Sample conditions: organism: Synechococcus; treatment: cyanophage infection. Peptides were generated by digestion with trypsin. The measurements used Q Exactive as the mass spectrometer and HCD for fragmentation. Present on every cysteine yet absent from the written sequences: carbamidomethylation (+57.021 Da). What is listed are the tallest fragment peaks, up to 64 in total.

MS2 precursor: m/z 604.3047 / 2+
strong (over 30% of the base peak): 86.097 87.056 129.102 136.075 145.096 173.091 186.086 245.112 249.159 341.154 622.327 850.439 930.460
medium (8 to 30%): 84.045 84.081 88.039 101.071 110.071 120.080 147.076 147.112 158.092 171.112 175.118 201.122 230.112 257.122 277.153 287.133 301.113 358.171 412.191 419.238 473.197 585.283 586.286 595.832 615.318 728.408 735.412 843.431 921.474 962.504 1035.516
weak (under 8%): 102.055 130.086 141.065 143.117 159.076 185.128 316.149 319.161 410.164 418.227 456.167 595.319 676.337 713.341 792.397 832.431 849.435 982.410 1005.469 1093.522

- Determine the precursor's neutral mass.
  1206.595 Da, found by subtracting 1.00728 from the m/z and multiplying the difference by 2.

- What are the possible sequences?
  TANADLPLAHGQ (confidence 0.99)

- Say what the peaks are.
  84.045  Q-NH3 immonium
86.097  L/I immonium
87.056  N immonium
88.039  D immonium
101.071  Q immonium
110.071  H immonium
145.096  a2+
147.076  y1+
173.091  b2+
185.128  internal-LA
186.086  y2-H2O+
257.122  internal-ANA
287.133  b3+
301.113  internal-NAD
341.154  y3+
358.171  b4+
412.191  y4+
419.238  internal-PLAH
456.167  b5-NH3+
473.197  b5+
586.286  b6+
622.327  y6+
735.412  y7+
832.431  y8-H2O+
849.435  b9-H2O+
850.439  y8+
921.474  y9+
1035.516  y10+

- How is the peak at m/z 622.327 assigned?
  What appears at m/z 622.327 is y6+, namely the last 6 residues (PLAHGQ), charge 1+.

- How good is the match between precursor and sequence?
  From the calculated m/z, 604.3069, an error of -3.7 ppm follows.

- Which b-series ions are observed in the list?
  b2, b3, b4, b5 and b6.

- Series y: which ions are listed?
  y1, y3, y4, y6, y7, y8, y9 and y10.